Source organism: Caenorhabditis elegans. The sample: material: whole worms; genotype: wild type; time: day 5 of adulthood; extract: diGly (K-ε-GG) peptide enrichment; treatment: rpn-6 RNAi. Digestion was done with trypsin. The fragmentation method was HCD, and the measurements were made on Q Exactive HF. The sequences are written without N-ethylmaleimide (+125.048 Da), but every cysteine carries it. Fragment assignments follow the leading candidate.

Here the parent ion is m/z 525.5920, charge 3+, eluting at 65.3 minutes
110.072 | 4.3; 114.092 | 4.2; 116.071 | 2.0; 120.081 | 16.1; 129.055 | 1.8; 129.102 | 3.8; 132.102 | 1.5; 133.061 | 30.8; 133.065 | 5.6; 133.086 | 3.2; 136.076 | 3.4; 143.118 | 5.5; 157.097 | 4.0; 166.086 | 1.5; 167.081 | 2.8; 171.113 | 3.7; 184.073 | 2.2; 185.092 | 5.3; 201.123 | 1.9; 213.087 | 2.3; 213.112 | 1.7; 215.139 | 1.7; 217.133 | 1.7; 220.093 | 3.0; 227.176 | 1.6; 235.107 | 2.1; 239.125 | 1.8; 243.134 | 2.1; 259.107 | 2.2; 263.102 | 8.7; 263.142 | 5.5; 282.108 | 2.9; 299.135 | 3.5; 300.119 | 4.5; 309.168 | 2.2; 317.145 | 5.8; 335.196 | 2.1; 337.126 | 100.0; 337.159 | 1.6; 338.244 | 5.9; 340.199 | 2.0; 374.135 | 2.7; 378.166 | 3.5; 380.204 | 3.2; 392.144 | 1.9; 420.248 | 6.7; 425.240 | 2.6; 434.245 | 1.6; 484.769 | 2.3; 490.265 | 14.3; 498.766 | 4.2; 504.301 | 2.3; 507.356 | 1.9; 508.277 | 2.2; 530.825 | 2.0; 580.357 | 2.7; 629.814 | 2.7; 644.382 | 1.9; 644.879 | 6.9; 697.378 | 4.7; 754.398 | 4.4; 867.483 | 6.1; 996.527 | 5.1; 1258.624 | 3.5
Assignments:
ion	m/z
y(1) +N	133.061
y(2) +S	220.093
y(3) +P	317.145
b(2) +HK(+114.04)	380.204
b(5) +FGL	697.378
b(6) +G	754.398
b(7) +L	867.483
b(7) 2+	434.245
b(8) +E	996.527
b(8) 2+	498.766
b(10) +FD	1258.624
b(10) 2+	629.814
y(3)-H2O	299.135
y(3)-NH3	300.119
b(7)-H2O 2+	425.240
int(EFD-H2O)	374.135
int(EFD)	392.144
H immonium	110.072
F immonium	120.081
Candidates:
1) HK(+114.04)FGLGLEFDPSN 99%
Modified residues: a diglycine remnant of ubiquitin on K2 | Monoisotopic mass: 1573.7525 Da | Intensity explained: 31% | Cleavages seen: 8 of 12 | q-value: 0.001 | Protein match: Probable voltage-dependent anion-selective channel (vdac-1, Q21752) | Protein positions: 271-283 | Protein's organism: Caenorhabditis elegans | Neutral mass: 1573.754 Da